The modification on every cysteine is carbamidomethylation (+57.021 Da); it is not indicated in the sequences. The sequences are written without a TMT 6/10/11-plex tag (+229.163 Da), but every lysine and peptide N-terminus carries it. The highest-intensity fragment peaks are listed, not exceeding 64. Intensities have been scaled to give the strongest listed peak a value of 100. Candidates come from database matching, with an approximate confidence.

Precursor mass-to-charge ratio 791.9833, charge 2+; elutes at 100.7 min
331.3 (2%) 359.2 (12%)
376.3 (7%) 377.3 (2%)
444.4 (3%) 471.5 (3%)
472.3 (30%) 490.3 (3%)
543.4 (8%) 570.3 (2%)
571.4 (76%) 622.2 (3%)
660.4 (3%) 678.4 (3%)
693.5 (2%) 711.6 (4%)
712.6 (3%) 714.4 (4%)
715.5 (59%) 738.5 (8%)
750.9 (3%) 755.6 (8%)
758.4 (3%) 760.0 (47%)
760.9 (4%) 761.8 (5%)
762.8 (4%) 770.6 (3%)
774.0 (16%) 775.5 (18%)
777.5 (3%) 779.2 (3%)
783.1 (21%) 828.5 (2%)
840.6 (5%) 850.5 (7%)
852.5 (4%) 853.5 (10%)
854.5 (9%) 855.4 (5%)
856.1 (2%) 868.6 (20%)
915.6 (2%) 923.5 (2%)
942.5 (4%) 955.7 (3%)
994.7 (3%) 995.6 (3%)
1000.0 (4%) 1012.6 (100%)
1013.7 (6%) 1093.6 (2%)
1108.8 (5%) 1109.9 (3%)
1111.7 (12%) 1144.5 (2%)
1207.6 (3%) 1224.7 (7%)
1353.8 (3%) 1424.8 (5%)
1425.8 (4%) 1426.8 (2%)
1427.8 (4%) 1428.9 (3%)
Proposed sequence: ELVPSIPQNK
How sure: confident, 99%
Formula: C66[13C]8H125N15[15N]2O20
Calculated mass: 1581.9496 Da
Precursor error: +1.6 ppm
Matched intensity: 63%
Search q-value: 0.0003
Observed mass: 1581.952 Da
Residues whose order the peaks leave open: P7-Q8
Ion assignments:
- 331.3: a1+
- 359.2: b1+
- 376.3: y1+
- 377.3: y1+ M+1
- 444.4: a2+
- 472.3: b2+
- 490.3: y2+
- 543.4: a3+
- 571.4: b3+
- 715.5: y4+
- 755.6: b5+
- 783.1: parent-H2O++
- 828.5: y5+
- 840.6: a6+
- 850.5: b6-H2O+
- 868.6: b6+
- 915.6: y6+
- 1012.6: y7+
- 1013.7: y7+ M+1
- 1093.6: b8+
- 1111.7: y8+
- 1224.7: y9+

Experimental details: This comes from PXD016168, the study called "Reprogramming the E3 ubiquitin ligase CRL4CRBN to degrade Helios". The biological material was derived from Homo sapiens. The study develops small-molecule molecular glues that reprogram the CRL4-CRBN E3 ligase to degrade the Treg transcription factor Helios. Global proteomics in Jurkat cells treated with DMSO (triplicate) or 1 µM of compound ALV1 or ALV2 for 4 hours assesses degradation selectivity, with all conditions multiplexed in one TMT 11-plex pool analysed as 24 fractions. Experimental condition: run type: fraction series; strain: Jurkat; material: cells; health: T-cell acute lymphoblastic leukemia cell line; time: 4 hours; tmt channels: vehicle (DMSO) x3, ALV1 1 µM, ALV2 1 µM; fraction: 7. For digestion, trypsin was used. Instrument: Orbitrap Fusion Lumos, CID. Fragment m/z values are accurate only to about 0.5.